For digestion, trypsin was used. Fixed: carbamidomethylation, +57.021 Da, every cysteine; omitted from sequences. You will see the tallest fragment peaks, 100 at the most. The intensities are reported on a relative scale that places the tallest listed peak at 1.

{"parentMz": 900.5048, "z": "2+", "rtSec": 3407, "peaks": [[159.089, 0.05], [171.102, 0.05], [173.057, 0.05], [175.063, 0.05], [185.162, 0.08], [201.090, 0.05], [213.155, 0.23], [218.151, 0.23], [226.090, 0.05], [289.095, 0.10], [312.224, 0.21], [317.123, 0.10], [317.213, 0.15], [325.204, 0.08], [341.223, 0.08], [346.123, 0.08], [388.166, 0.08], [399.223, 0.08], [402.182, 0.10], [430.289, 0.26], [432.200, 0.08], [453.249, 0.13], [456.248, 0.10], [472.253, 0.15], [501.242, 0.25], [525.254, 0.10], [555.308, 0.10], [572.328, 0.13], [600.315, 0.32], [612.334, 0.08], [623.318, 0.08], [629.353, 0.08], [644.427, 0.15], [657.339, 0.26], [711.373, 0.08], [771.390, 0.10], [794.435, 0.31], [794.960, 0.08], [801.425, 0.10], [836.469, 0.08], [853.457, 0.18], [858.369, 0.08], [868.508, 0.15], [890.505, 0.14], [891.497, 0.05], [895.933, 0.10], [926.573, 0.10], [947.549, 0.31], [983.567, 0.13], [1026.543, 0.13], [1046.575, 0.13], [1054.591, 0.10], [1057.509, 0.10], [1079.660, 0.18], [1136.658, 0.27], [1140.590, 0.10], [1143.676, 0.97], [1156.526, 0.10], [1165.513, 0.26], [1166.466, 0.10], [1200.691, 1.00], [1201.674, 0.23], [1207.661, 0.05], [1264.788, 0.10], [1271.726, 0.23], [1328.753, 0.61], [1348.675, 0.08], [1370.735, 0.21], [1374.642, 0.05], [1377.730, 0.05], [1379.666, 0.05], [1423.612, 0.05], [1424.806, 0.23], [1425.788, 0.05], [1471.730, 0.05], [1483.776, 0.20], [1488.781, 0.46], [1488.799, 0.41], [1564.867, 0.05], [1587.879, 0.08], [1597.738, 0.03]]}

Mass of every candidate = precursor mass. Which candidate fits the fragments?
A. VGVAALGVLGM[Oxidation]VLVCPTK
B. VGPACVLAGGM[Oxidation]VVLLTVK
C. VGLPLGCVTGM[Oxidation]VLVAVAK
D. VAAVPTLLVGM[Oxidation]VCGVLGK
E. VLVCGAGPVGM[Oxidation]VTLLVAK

Option E, VLVCGAGPVGM[Oxidation]VTLLVAK. Matched ions (b and y): 0 for A, 0 for B, 3 for C, 3 for D and 23 for E.

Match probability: 99%
Assignments: 1200.691: y12+, 1143.676: y11+, 1328.753: y14+, 1488.799: y15+, 600.315: b6+, 794.435: y16++, 947.549: y9+, 430.289: y4+, 657.339: b7+, 1271.726: y13+, 1201.674: y12+ M+1, 218.151: y2+, 213.155: b2+, 312.224: b3+, 1370.735: b14+, 1483.776: b15+, 1079.660: y11-CH4SO+, 853.457: b9+, 472.253: b4+, 644.427: y6+, 868.508: p-CH4SO++, 317.213: y3+, 890.505: y8+, 572.328: y11++, 1057.509: b11+, 289.095: internal CGA, 317.123: internal VCG, 185.162: a2+, 388.166: internal VCGA, 1587.879: y16+, 891.497: p-H2O++, 1471.730: y15-NH3+, 1564.867: b16-H2O+